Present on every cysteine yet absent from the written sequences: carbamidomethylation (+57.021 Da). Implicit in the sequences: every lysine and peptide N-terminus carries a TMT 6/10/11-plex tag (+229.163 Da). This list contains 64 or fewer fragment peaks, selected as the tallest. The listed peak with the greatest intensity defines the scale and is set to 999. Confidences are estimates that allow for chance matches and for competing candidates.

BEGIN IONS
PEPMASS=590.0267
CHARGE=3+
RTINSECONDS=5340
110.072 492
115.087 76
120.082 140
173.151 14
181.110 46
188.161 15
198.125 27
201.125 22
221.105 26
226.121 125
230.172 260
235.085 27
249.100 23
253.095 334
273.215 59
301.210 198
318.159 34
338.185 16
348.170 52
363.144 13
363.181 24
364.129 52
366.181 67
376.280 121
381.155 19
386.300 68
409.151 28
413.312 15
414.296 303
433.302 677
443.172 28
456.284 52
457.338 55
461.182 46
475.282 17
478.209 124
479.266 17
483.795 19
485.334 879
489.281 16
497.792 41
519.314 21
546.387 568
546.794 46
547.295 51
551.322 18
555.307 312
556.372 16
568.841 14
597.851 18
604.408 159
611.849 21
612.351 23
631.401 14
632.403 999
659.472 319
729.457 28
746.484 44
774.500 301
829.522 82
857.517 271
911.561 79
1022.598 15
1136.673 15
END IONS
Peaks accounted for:
376.28  y(1)
433.30  y(2)
546.39  y(3)
659.47  y(4)
774.50  y(5)
911.56  y(6)
456.28  y(6)^2+
1136.67  y(8)
568.84  y(8)^2+
301.21  b(1)
414.30  b(2)
485.33  b(3)
632.40  b(4)
729.46  b(5)
857.52  b(6)
497.79  b(7)^2+
555.31  b(8)^2+
611.85  b(9)^2+
1022.60  y(7)-17
489.28  b(7)-17^2+
546.79  b(8)-17^2+
273.22  a(1)
386.30  a(2)
457.34  a(3)
604.41  a(4)
829.52  a(6)
198.13  PQ-28 internal
226.12  PQ internal
253.10  HD internal
363.18  PQH internal
366.18  HDI internal
381.16  QHD internal
478.21  PQHD internal
479.27  HDII internal
110.07  immonium H
120.08  immonium F
230.17  tag ion
547.30  b(8)-17^2+ isotope
612.35  b(9)^2+ isotope
Hits: {"AIAFPQHDIIGK": "99%"}
Modifications: only the fixed ones
Chemical formula: C77[13C]8H136N18[15N]2O20
Calculated monoisotopic mass: 1767.0449 Da
Precursor error: +7.6 ppm
Bond coverage: 11 of 11
Protein match: O-antigen polymerase (Dhaf_4478, B8FWI1)
Precursor neutral mass: 1767.058 Da
Cleavage: one end was not made by the enzyme
Residues the ladder does not order: none

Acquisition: Species of origin: Desulfitobacterium hafniense DCB-2. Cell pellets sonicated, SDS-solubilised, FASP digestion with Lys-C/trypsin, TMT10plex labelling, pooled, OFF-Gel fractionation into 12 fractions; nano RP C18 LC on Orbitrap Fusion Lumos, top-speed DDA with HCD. Sample details: strain: DCB-2; material: cells; extract: OFF-Gel peptide fraction; fraction: 09. Protease: trypsin. Recorded with HCD fragmentation (instrument: Orbitrap Fusion Lumos).